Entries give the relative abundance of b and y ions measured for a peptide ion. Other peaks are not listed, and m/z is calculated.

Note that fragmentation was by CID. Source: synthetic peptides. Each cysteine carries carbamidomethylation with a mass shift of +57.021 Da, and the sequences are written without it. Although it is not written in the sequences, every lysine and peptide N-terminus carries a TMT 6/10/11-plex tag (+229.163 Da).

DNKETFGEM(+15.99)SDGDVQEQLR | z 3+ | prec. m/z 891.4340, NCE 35
- 345.197  20 = b1
- 416.262  10 = y3
- 473.274  20 = b4++
- 523.798  10 = b5++
- 597.332  20 = b6++
- 625.843  20 = b7++
- 673.363  10 = y5
- 690.364  70 = b8++
- 763.882  10 = b9++
- 772.431  70 = y6
- 816.498  10 = b3
- 864.381  100 = y15++
- 864.911  90 = b11++
- 944.480  80 = y8
- 945.541  40 = b4
- 950.935  60 = b13++
- 1059.506  10 = y9
- 1064.499  10 = b15++
- 1146.539  20 = y10
- 1164.552  20 = y18++
- 1193.657  10 = b6
- 1249.592  10 = b18++

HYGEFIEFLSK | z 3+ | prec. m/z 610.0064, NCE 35
- 376.276  39 = y1
- 432.216  10 = b5++
- 463.308  80 = y2
- 488.758  14 = b6++
- 553.279  72 = b7++
- 576.392  22 = y3
- 587.314  1 = b3
- 626.814  100 = b8++
- 683.356  93 = b9++
- 716.357  1 = b4
- 723.460  13 = y4
- 726.872  59 = b10++
- 852.503  6 = y5
- 863.425  3 = b5
- 976.509  4 = b6
- 1105.552  3 = b7

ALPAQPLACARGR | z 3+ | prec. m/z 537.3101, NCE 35
- 175.119  6 = y1
- 230.143  26 = y4++
- 232.140  8 = y2
- 301.207  27 = b1
- 310.158  3 = y5++
- 345.677  8 = y6++
- 388.242  3 = y3
- 402.219  2 = y7++
- 414.291  100 = b2
- 450.745  85 = y8++
- 459.279  6 = y4
- 511.344  7 = b3
- 514.775  8 = y9++
- 550.293  3 = y10++
- 582.381  64 = b4
- 598.819  84 = y11++
- 619.309  14 = y5
- 655.362  36 = y12++
- 690.346  41 = y6
- 710.440  94 = b5
- 718.406  27 = b12++
- 803.430  4 = y7
- 900.483  23 = y8
- 920.577  2 = b7
- 991.614  2 = b8

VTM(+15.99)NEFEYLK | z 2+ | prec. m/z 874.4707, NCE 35
- 329.239  38 = b1
- 376.276  100 = y1
- 430.286  20 = b2
- 489.360  41 = y2
- 529.292  6 = y6++
- 577.322  8 = b3
- 586.313  12 = y7++
- 652.423  71 = y3
- 659.831  2 = y8++
- 691.365  11 = b4
- 781.466  29 = y4
- 820.407  60 = b5
- 928.534  45 = y5
- 967.476  21 = b6
- 1057.577  14 = y6
- 1096.518  39 = b7
- 1171.620  25 = y7
- 1259.582  23 = b8
- 1318.655  8 = y8
- 1372.666  46 = b9
- 1419.703  51 = y9

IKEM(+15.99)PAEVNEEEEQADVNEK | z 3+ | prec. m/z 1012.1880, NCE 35
- 359.718  2 = y4++
- 376.276  39 = y1
- 415.281  18 = b3++
- 417.232  2 = y5++
- 488.799  9 = b4++
- 505.318  23 = y2
- 516.780  2 = y7++
- 572.844  11 = b6++
- 619.361  48 = y3
- 637.365  32 = b7++
- 645.822  7 = y9++
- 686.899  25 = b8++
- 700.512  9 = b2
- 710.344  2 = y10++
- 718.430  43 = y4
- 743.921  30 = b9++
- 774.865  5 = y11++
- 808.442  23 = b10++
- 829.555  16 = b3
- 831.886  7 = y12++
- 833.457  100 = y5
- 872.963  34 = b11++
- 881.421  7 = y13++
- 904.494  70 = y6
- 937.484  32 = b12++
- 976.590  36 = b4
- 981.461  34 = y15++
- 1002.006  14 = b13++
- 1032.552  30 = y7
- 1066.035  61 = b14++
- 1101.554  43 = b15++
- 1144.680  11 = b6
- 1159.067  66 = b16++
- 1161.595  23 = y8
- 1168.026  5 = y18++
- 1208.601  41 = b17++
- 1265.623  18 = b18++
- 1273.723  16 = b7
- 1290.637  14 = y9
- 1330.144  27 = b19++
- 1346.655  5 = y19++
- 1372.791  9 = b8
- 1419.680  14 = y10
- 1486.834  5 = b9
- 1548.723  9 = y11
- 1615.877  2 = b10
- 1662.766  11 = y12
- 1761.834  7 = y13

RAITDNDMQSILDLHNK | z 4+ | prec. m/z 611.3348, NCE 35
- 229.158  1 = b2++
- 314.192  19 = y3++
- 370.734  18 = y4++
- 376.276  16 = y1
- 386.271  1 = b1
- 393.737  24 = b5++
- 428.248  4 = y5++
- 432.921  1 = y9+++
- 450.759  2 = b6++
- 476.601  2 = y10+++
- 484.790  4 = y6++
- 490.319  44 = y2
- 508.272  16 = b7++
- 514.943  1 = y11+++
- 541.332  2 = y7++
- 552.957  4 = y12+++
- 570.393  3 = b3
- 573.792  8 = b8++
- 584.848  9 = y8++
- 591.300  10 = y13+++
- 624.982  2 = y14+++
- 627.378  15 = y3
- 637.822  13 = b9++
- 648.877  3 = y9++
- 651.674  13 = b15+++
- 662.677  2 = y15+++
- 671.440  1 = b4
- 681.338  15 = b10++
- 686.356  1 = y16+++
- 689.688  7 = b16+++
- 714.398  11 = y10++
- 737.880  13 = b11++
- 740.462  4 = y4
- 771.911  2 = y11++
- 786.467  5 = b5
- 794.422  6 = b12++
- 828.932  18 = y12++
- 851.935  100 = b13++
- 855.489  4 = y5
- 900.510  1 = b6
- 908.477  18 = b14++
- 968.573  2 = y6
- 1015.537  2 = b7

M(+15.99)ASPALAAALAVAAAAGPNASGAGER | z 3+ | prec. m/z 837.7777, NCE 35
- 324.159  3 = y7++
- 361.183  3 = y3
- 489.242  5 = y5
- 576.274  8 = y6
- 647.311  3 = y7
- 685.345  2 = y16++
- 741.887  3 = y17++
- 761.354  3 = y8
- 777.405  3 = y18++
- 812.924  5 = y19++
- 816.449  17 = b6
- 858.406  50 = y9
- 915.428  100 = y10
- 958.523  3 = b8
- 986.465  21 = y11
- 989.029  2 = y23++
- 1057.502  8 = y12
- 1068.064  5 = y25++
- 1128.539  6 = y13
- 1199.576  2 = y14
- 1298.645  3 = y15
- 1596.898  2 = b16

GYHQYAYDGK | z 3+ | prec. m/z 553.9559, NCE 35
- 287.192  1 = b1
- 294.161  4 = b3++
- 356.197  2 = y4++
- 358.190  57 = b4++
- 376.276  6 = y1
- 433.297  38 = y2
- 439.722  73 = b5++
- 450.255  4 = b2
- 473.248  5 = y6++
- 475.240  100 = b6++
- 537.277  8 = y7++
- 587.314  18 = b3
- 605.806  2 = y8++
- 614.285  38 = b8++
- 642.796  2 = b9++
- 687.338  32 = y9++
- 711.387  48 = y4
- 715.372  6 = b4
- 782.425  19 = y5
- 878.436  2 = b5
- 945.488  8 = y6
- 949.473  2 = b6

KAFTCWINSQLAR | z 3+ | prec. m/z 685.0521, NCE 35
- 246.156  3 = y2
- 294.218  12 = b1++
- 329.736  20 = b2++
- 359.240  6 = y3
- 403.270  49 = b3++
- 453.794  32 = b4++
- 487.299  8 = y4
- 533.810  77 = b5++
- 574.331  29 = y5
- 587.428  8 = b1
- 624.811  6 = y10++
- 626.849  100 = b6++
- 658.465  10 = b2
- 688.374  5 = y6
- 740.413  31 = b8++
- 783.929  19 = b9++
- 801.458  57 = y7
- 805.534  8 = b3
- 847.958  72 = b10++
- 904.500  41 = b11++
- 906.581  8 = b4
- 940.019  27 = b12++
- 987.537  35 = y8
- 1066.612  6 = b5
- 1147.568  19 = y9
- 1248.615  20 = y10
- 1252.691  5 = b6
- 1365.775  3 = b7
- 1395.684  6 = y11
- 1466.721  8 = y12

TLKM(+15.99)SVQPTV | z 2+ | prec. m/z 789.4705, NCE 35
- 316.187  8 = y3
- 444.302  3 = b2
- 518.317  2 = b5++
- 567.823  11 = y8++
- 631.881  100 = b7++
- 680.407  2 = b8++
- 730.931  22 = b9++
- 801.560  2 = b3
- 948.595  1 = b4
- 1035.627  1 = b5
- 1134.639  12 = y8
- 1262.754  16 = b7

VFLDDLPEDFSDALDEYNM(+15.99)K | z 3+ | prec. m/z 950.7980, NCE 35
- 329.239  7 = b1
- 376.276  25 = y1
- 400.712  3 = y4++
- 465.234  5 = y5++
- 522.747  8 = y6++
- 523.311  10 = y2
- 579.289  7 = y7++
- 589.391  5 = b3
- 614.808  7 = y8++
- 637.354  41 = y3
- 672.321  14 = y9++
- 704.418  5 = b4
- 715.837  1 = y10++
- 789.371  8 = y11++
- 800.417  35 = y4
- 819.445  9 = b5
- 846.885  8 = y12++
- 911.406  5 = y13++
- 929.460  24 = y5
- 932.529  100 = b6
- 959.933  1 = y14++
- 1016.475  2 = y15++
- 1029.582  1 = b7
- 1044.487  44 = y6
- 1157.571  17 = y7
- 1158.624  17 = b8
- 1228.608  2 = y8
- 1261.578  3 = y19++
- 1273.651  8 = b9
- 1343.635  5 = y9
- 1420.720  16 = b10
- 1430.667  2 = y10
- 1507.752  4 = b11
- 1622.779  1 = b12
- 1693.816  4 = b13
- 1806.900  7 = b14